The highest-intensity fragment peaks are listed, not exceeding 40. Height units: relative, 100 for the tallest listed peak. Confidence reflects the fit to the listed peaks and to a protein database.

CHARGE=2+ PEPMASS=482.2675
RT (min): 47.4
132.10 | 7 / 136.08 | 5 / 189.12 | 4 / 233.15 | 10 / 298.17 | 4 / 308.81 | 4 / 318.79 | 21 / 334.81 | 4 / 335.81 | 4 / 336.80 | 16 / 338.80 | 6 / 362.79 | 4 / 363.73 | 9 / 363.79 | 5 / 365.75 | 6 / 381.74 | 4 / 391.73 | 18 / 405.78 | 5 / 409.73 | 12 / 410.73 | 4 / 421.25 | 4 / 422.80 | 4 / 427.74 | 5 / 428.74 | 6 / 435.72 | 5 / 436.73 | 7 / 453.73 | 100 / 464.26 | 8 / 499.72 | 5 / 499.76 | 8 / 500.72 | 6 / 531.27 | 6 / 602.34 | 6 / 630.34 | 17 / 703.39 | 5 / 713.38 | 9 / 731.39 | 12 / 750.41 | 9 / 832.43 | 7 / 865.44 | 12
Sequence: GRCTLVTTL [0.99]
Modified residues: none | Elemental formula: C40H74N12O13S | Error: -1.5 ppm | Matched intensity: 20% | Bonds covered: 4 of 8 | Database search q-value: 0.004 | Precursor neutral mass: 962.520 Da | Order not fixed by the main ion series: G1-L5
Annotation: 132.10 [y1] | 233.15 [y2] | 531.27 [b5] | 602.34 [a6] | 630.34 [b6] | 703.39 [a7] | 713.38 [b7-H2O] | 731.39 [b7] | 832.43 [b8]

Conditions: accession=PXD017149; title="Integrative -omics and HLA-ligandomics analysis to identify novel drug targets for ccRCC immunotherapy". Species sampled: Homo sapiens. Recorded for this sample: material: tumor tissue; clinical group: clear cell renal cell carcinoma; extract: HLA class I peptides (W6/32 immunoprecipitation). No protease was used to prepare these peptides. The instrument in this experiment was LTQ Orbitrap; ions were fragmented by HCD.